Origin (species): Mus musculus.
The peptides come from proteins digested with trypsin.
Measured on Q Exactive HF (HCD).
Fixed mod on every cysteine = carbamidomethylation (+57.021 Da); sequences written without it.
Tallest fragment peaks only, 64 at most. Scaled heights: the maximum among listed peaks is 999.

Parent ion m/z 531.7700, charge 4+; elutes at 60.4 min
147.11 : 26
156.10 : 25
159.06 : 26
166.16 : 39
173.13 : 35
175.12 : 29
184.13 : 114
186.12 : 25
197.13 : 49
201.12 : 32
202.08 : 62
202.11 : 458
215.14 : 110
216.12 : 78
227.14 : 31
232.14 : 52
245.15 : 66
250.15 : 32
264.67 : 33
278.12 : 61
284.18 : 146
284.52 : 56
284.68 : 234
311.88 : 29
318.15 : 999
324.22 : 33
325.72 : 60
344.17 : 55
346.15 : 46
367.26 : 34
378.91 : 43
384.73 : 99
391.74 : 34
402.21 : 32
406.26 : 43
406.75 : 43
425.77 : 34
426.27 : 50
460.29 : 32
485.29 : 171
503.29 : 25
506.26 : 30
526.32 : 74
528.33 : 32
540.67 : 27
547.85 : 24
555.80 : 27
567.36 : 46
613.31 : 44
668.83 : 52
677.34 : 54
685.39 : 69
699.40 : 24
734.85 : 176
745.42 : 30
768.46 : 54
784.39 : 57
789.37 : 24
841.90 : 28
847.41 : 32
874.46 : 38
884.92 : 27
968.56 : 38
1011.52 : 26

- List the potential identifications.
  - ELLSNVDQDVHELEKEAR 0.99

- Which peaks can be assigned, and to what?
  734.85: y12²⁺ | 485.29: y4-H2O | 215.14: a2 | 784.39: y13²⁺ | 677.34: y11²⁺ | 668.83: y11-NH3²⁺ | 613.31: y10²⁺ | 874.46: y7 | 745.42: y6 | 175.12: y1 | 884.92: y15²⁺ | 555.80: y9²⁺ | 1011.52: y8 | 503.29: y4

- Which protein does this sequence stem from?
  Rho guanine nucleotide exchange factor 2 (Arhgef2, Q60875), residues 425 to 442.

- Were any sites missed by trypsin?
  Yes; the enzyme missed 1, after K15.

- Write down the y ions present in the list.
  y1, y4, y6, y7, y8, y9, y10, y11, y12, y13 and y15.